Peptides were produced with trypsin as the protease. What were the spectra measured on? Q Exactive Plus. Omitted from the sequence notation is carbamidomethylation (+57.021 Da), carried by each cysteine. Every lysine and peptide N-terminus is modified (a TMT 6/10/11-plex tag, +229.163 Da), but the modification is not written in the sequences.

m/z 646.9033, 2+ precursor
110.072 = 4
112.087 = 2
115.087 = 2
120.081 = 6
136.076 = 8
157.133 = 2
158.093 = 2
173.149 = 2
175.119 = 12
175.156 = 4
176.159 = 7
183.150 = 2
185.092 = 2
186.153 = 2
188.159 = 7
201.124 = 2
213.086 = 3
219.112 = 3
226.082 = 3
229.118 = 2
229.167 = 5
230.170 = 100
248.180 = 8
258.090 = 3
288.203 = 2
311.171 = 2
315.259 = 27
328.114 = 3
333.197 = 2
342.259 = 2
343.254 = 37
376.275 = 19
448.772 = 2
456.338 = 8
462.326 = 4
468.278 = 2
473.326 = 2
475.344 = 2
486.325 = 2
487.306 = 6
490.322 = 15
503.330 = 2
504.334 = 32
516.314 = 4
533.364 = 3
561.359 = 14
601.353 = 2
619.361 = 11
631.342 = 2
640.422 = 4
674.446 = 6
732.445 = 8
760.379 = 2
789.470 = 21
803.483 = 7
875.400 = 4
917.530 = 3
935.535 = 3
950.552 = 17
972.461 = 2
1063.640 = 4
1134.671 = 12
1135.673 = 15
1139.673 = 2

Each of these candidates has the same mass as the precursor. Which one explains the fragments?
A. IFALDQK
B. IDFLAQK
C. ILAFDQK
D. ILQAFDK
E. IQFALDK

A (IFALDQK). Count the b and y ions that match: 12 for A, 6 for B, 9 for C, 5 for D and 4 for E.

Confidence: high, 99%
Peak assignments:
  120.081 immonium F
  201.124 int. LD-CO
  219.112 int. FA
  229.118 int. LD
  230.170 intact tag
  315.259 a_1
  343.254 b_1
  376.275 y_1
  462.326 a_2
  486.325 y_2-H2O
  487.306 y_2-NH3
  490.322 b_2
  504.334 y_2
  533.364 a_3
  561.359 b_3
  601.353 y_3-H2O
  619.361 y_3
  674.446 b_4
  732.445 y_4
  789.470 b_5
  803.483 y_5
  917.530 b_6
  950.552 y_6